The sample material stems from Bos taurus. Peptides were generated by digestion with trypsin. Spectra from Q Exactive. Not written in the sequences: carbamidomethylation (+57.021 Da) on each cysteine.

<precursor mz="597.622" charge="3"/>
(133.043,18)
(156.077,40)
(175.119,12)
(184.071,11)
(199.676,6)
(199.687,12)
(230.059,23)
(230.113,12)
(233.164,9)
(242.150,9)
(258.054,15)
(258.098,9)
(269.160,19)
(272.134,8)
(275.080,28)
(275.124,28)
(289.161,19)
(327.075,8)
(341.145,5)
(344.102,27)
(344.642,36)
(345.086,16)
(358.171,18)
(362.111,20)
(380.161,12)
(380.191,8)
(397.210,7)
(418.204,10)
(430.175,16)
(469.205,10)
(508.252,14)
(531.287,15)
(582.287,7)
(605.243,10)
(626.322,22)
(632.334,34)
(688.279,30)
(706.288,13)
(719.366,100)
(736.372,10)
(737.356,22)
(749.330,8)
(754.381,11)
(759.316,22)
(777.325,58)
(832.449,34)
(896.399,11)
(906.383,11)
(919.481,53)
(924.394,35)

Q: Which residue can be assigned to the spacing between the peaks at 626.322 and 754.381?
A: The gap comes to 128.059. The residue that fits is glutamine (Q), residue mass 128.059.

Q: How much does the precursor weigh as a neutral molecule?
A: With 1.00728 as the proton mass, (m/z − 1.00728) × 3 = 1789.844 Da.

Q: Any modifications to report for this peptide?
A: The answer is no.

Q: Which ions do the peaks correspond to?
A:
156.077: y1
230.113: int. QT
242.150: int. IQ
269.160: y2
275.124: b2
344.642: b7-H2O(2+)
358.171: int. QTQ
380.161: b8-H2O(2+)
380.191: y3-NH3
508.252: y4-NH3
605.243: b6
626.322: y5
688.279: b7-H2O
706.288: b7
736.372: y6-H2O
737.356: y6-NH3
749.330: a8
754.381: y6
759.316: b8-H2O
777.325: b8
896.399: a9
906.383: b9-H2O
924.394: b9

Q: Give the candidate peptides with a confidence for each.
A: HHSDAGTAFIQTQQLH
Match confidence: very high, 99%
Next best: none in contention

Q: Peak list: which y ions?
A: y1, y2, y5 and y6.